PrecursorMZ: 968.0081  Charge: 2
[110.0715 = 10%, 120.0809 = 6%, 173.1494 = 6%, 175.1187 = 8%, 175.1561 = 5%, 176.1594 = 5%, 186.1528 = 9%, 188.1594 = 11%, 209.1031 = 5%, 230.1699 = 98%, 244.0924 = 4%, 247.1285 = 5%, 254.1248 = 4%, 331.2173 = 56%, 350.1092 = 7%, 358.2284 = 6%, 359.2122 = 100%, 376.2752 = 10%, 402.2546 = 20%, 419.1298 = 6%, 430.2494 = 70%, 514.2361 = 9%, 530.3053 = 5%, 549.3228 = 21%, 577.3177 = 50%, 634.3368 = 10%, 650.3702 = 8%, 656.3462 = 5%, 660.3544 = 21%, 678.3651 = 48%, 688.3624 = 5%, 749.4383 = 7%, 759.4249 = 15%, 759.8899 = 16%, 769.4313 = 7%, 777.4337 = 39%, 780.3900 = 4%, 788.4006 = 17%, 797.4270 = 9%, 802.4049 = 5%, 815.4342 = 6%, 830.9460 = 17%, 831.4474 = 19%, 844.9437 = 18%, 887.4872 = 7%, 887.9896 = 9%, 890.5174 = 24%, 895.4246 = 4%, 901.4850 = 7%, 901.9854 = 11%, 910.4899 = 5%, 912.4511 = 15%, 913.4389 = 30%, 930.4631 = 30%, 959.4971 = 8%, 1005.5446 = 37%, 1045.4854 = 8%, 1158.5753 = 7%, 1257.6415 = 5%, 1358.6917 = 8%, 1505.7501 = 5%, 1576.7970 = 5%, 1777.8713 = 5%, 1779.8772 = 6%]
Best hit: (+229.16)-EAFTVIDQNRDGIID
Confidence in the match: 0.99
PTMs: a TMT 6/10/11-plex tag on the N-terminus | Precursor mass error: +3.5 ppm | Explained intensity: 80% | Backbone bonds with an ion: 13 of 14 | Measured neutral mass: 1934.002 Da | Specificity: one end was not made by the enzyme | Stretches of unproven order: R10-D11
Peak identities:
120.0809: imm(F)
230.1699: cleaved tag
244.0924: int(DQ)
247.1285: y(2)+
331.2173: a(1)+
359.2122: b(1)+
402.2546: a(2)+
430.2494: b(2)+
514.2361: int(DQNR)
549.3228: a(3)+
577.3177: b(3)+
650.3702: a(4)+
660.3544: b(4)-H2O+
678.3651: b(4)+
688.3624: y(6)+
749.4383: a(5)+
759.4249: b(5)-H2O+
759.8899: b(11)++
777.4337: b(5)+
780.3900: y(14)-NH3++
788.4006: b(12)++
802.4049: y(7)+
844.9437: b(13)++
890.5174: b(6)+
901.4850: b(14)++
901.9854: b(14)++ 13C
912.4511: y(8)-H2O+
913.4389: y(8)-NH3+
930.4631: y(8)+
959.4971: prec-NH3++
1005.5446: b(7)+
1045.4854: y(9)+
1158.5753: y(10)+
1257.6415: y(11)+
1358.6917: y(12)+
1505.7501: y(13)+
1576.7970: y(14)+

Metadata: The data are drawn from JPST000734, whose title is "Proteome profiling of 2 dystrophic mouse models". The sample under study is from Mus musculus. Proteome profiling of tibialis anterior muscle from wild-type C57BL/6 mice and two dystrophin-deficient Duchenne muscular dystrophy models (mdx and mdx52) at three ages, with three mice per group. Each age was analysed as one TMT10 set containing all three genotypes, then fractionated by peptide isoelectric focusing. Recorded for this sample: strain: C57BL/6 background; material: tibialis anterior muscle; health: mixed: healthy and Duchenne muscular dystrophy models; time: 16 weeks of age; multiplexed genotypes: wild type, mdx, mdx52 (3 mice each); fraction: IEF fraction 07. Enzyme used for proteolysis: trypsin. MS2 spectra: HCD, acquired on Q Exactive.